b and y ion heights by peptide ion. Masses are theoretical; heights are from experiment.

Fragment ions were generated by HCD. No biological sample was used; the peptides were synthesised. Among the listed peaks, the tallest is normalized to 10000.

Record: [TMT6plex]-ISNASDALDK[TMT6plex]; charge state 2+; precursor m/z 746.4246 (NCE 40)
343.25 [5498] [b(1)];
376.28 [10000] [y(1)];
430.29 [2000] [b(2)];
491.30 [2500] [y(2)];
544.33 [2800] [b(3)];
604.39 [1300] [y(3)];
615.37 [2300] [b(4)];
675.42 [4399] [y(4)];
790.45 [1200] [y(5)];
817.43 [4600] [b(6)];
877.48 [1300] [y(6)];
888.46 [1700] [b(7)];
948.52 [900] [y(7)];
1001.55 [1000] [b(8)];
1116.57 [2100] [b(9)];
1149.59 [1700] [y(9)]

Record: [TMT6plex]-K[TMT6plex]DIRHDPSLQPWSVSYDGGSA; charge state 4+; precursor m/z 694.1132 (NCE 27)
177.09 [3125] [y(2)];
351.73 [625] [b(2)++];
406.16 [625] [y(5)];
408.58 [1250] [b(6)+++];
507.64 [625] [b(9)+++];
550.32 [10000] [b(10)+++];
582.67 [1875] [b(11)+++];
612.37 [3750] [b(6)++];
644.70 [3125] [b(12)+++];
656.25 [625] [y(7)];
673.71 [4375] [b(13)+++];
706.73 [1250] [b(14)+++];
735.74 [2500] [b(15)+++];
760.95 [1250] [b(9)++];
824.98 [7500] [b(10)++];
828.44 [3125] [b(17)+++];
847.45 [1250] [b(18)+++];
866.46 [1875] [b(19)+++];
966.55 [1250] [b(12)++];
1125.48 [625] [y(11)]

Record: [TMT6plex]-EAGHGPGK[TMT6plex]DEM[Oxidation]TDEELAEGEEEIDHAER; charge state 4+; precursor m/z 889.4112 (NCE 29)
175.12 [1600] [y(1)];
256.63 [600] [y(4)++];
304.16 [500] [y(2)];
312.67 [600] [b(4)++];
314.15 [300] [y(5)++];
341.18 [500] [b(5)++];
359.21 [500] [b(1)];
370.69 [400] [y(6)++];
375.20 [1400] [y(3)];
418.22 [200] [b(7)++];
430.25 [300] [b(2)];
435.21 [300] [y(7)++];
436.58 [400] [b(9)+++];
479.59 [400] [b(10)+++];
487.27 [900] [b(3)];
499.73 [500] [y(8)++];
512.26 [5498] [y(4)];
528.60 [400] [b(11)+++];
562.28 [300] [b(12)+++];
564.25 [200] [y(9)++];
592.76 [1500] [y(10)++];
596.85 [400] [b(8)++];
600.63 [2600] [b(13)+++];
624.33 [2400] [b(4)];
627.28 [2400] [y(5)];
643.64 [2900] [b(14)+++];
654.36 [2500] [b(9)++];
657.28 [700] [y(11)++];
681.35 [1200] [b(5)];
686.65 [10000] [b(15)+++];
692.80 [700] [y(12)++];
718.88 [700] [b(10)++];
724.35 [3999] [b(16)+++];
740.37 [2200] [y(6)];
748.03 [1899] [b(17)+++];
749.34 [400] [y(13)++];
791.04 [1200] [b(18)+++];
810.05 [700] [b(19)+++];
835.43 [300] [b(7)];
842.92 [300] [b(12)++];
853.06 [600] [b(20)+++];
869.41 [2900] [y(7)];
896.08 [300] [b(21)+++];
900.44 [1200] [b(13)++];
964.96 [400] [b(14)++];
998.45 [3301] [y(8)];
1029.48 [2600] [b(15)++];
1086.02 [1200] [b(16)++];
1121.54 [1000] [b(17)++];
1127.50 [1801] [y(9)];
1184.52 [5601] [y(10)];
1313.56 [3799] [y(11)];
1384.60 [3201] [y(12)];
1497.68 [800] [y(13)]

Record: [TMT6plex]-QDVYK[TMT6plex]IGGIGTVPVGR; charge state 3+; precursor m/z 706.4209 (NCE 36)
175.12 [4700] [y(1)];
232.14 [1500] [y(2)];
331.21 [300] [y(3)];
358.23 [3601] [b(1)];
428.26 [6001] [y(4)];
473.26 [10000] [b(2)];
527.33 [1100] [y(5)];
546.83 [7402] [b(5)++];
572.32 [2800] [b(3)];
603.37 [3501] [b(6)++];
628.38 [700] [y(6)];
631.88 [2000] [b(7)++];
660.39 [4399] [b(8)++];
685.40 [3301] [y(7)];
691.94 [1500] [y(12)++];
716.93 [2400] [b(9)++];
735.39 [1899] [b(4)];
745.44 [2900] [b(10)++];
773.47 [2100] [y(13)++];
795.97 [4900] [b(11)++];
798.48 [700] [y(8)];
823.00 [4399] [y(14)++];
845.50 [2800] [b(12)++];
855.50 [1600] [y(9)];
880.52 [1899] [y(15)++];
894.03 [200] [b(13)++];
912.53 [5200] [y(10)];
943.56 [200] [b(14)++];
972.07 [1400] [b(15)++];
1025.61 [2000] [y(11)];
1092.65 [100] [b(5)];
1489.88 [100] [b(10)]

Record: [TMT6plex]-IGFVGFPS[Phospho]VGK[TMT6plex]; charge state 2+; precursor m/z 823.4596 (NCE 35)
343.25 [10000] [b(1)];
376.28 [4399] [y(1)];
400.28 [3501] [b(2)];
433.30 [4199] [y(2)];
532.37 [2900] [y(3)];
547.34 [7202] [b(3)];
646.41 [6001] [b(4)];
703.43 [5098] [b(5)];
796.42 [400] [y(5)];
850.50 [8799] [b(6)]

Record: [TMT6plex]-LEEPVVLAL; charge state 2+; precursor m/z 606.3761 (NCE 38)
132.10 [1000] [y(1)];
203.14 [1600] [y(2)];
316.22 [100] [y(3)];
343.25 [600] [b(1)];
472.30 [1000] [b(2)];
601.34 [5698] [b(3)];
698.39 [1500] [b(4)];
797.46 [10000] [b(5)];
896.53 [6802] [b(6)];
1009.61 [500] [b(7)]

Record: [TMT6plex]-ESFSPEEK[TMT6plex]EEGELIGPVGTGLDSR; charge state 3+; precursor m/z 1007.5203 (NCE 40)
175.12 [1500] [y(1)];
262.15 [10000] [y(2)];
359.21 [2300] [b(1)];
377.18 [300] [y(3)];
446.24 [2100] [b(2)];
451.24 [100] [y(9)++];
490.26 [100] [y(4)];
547.28 [600] [y(5)];
593.31 [1600] [b(3)];
648.33 [300] [y(6)];
680.35 [2000] [b(4)];
696.87 [500] [b(8)++];
705.35 [1000] [y(7)];
761.40 [700] [b(9)++];
804.42 [300] [y(8)];
825.92 [700] [b(10)++];
854.43 [700] [b(11)++];
901.47 [1100] [y(9)];
906.44 [900] [b(6)];
918.95 [3000] [b(12)++];
958.50 [2700] [y(10)];
975.49 [1000] [b(13)++];
993.54 [200] [y(17)++];
1032.03 [300] [b(14)++];
1035.48 [900] [b(7)];
1060.54 [400] [b(15)++];
1071.58 [1100] [y(11)];
1171.11 [300] [y(20)++];
1184.66 [800] [y(12)];
1214.62 [100] [y(21)++];
1313.71 [300] [y(13)];
1331.67 [100] [y(23)++];
1370.73 [1000] [y(14)];
1423.72 [100] [b(23)++];
1499.77 [600] [y(15)];
1628.81 [300] [y(16)];
1836.89 [100] [b(12)]

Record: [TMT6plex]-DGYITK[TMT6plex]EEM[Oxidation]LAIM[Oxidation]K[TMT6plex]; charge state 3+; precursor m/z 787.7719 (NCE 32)
345.20 [5000] [b(1)];
376.28 [5000] [y(1)];
523.31 [2500] [y(2)];
565.28 [2500] [b(3)];
568.84 [2500] [b(6)++];
633.36 [5000] [b(7)++];
636.40 [2500] [y(3)];
697.88 [10000] [b(8)++];
707.43 [2500] [y(4)];
771.40 [5000] [b(9)++];
827.94 [5000] [b(10)++];
863.46 [7500] [b(11)++];
920.00 [5000] [b(12)++]

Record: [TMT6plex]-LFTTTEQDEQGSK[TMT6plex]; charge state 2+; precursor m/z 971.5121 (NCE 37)
343.25 [10000] [b(1)];
376.28 [5000] [y(1)];
463.31 [2400] [y(2)];
490.32 [5801] [b(2)];
520.33 [5298] [y(3)];
591.37 [3899] [b(3)];
648.39 [3999] [y(4)];
692.42 [2600] [b(4)];
777.43 [4800] [y(5)];
793.47 [1700] [b(5)];
892.46 [2600] [y(6)];
922.51 [2200] [b(6)];
1020.52 [1700] [y(7)];
1050.57 [1000] [b(7)];
1149.56 [1300] [y(8)];
1165.59 [3201] [b(8)];
1250.61 [1400] [y(9)];
1294.64 [1200] [b(9)];
1351.65 [1200] [y(10)];
1422.69 [600] [b(10)];
1452.70 [1400] [y(11)];
1479.72 [300] [b(11)];
1566.75 [300] [b(12)];
1599.77 [1300] [y(12)]